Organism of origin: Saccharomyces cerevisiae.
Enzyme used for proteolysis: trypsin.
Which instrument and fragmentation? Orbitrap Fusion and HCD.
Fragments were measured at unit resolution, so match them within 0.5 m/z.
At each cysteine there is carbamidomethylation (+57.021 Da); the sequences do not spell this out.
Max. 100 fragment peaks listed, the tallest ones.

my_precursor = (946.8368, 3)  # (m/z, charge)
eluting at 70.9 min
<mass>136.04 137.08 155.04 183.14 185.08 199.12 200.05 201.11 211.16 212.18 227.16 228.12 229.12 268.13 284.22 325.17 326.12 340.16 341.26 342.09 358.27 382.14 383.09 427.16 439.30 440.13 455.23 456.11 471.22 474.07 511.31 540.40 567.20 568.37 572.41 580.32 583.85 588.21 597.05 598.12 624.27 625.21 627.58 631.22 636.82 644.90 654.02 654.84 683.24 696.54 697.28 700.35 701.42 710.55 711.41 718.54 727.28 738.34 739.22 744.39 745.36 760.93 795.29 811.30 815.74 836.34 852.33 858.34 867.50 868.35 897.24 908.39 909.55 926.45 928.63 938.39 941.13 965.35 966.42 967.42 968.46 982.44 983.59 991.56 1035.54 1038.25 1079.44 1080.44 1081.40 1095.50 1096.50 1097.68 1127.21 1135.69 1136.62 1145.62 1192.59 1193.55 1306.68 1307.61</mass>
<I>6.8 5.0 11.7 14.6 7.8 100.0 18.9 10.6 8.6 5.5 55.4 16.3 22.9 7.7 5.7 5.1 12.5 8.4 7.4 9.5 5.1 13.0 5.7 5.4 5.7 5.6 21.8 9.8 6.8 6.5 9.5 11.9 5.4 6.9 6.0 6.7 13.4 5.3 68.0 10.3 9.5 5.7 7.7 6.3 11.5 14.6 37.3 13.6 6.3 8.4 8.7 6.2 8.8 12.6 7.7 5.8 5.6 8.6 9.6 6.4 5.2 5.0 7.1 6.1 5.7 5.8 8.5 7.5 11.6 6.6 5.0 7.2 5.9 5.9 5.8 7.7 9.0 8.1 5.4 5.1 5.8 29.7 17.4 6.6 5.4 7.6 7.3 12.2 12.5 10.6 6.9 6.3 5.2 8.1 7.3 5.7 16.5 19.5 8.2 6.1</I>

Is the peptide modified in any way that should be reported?
Yes, the peptide has a heavy SILAC label on K25.

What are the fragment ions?
155.04 is y1 +K[+8.0142]; 268.13 is y2 +I; 382.14 is y3 +N; 511.31 is y4 +E; 624.27 is y5 +L; 738.34 is y6 +N; 867.50 is y7 +E; 982.44 is y8 +D; 1095.50 is y9 +L; 1192.59 is y10 +P; 597.05 is y10(2+); 227.16 is b2 +LI; 340.16 is b3 +L; 455.23 is b4 +D; 568.37 is b5 +I; 697.28 is b6 +E; 1035.54 is b9 +NSH; 654.02 is b12(2+) +VGD; 965.35 is y8-NH3; 199.12 is a2; 701.42 is b13-H2O(2+) or y12-H2O(2+); 710.55 is y12(2+) or b13(2+); 941.13 is precursor-H2O(3+); 868.35 is y7 M+1; 966.42 is y8-NH3 M+1; 983.59 is y8 M+1; 1096.50 is y9 M+1

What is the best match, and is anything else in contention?
LILDIENSHVGDLINPLDENLENIK[+8.0142], 99%

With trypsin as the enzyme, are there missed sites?
Missed cleavages: none.

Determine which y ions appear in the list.
y1, y2, y3, y4, y5, y6, y7, y8, y9 and y10.

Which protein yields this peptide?
rDNA transcriptional regulator POL5 (POL5, P39985), residues 563 to 587.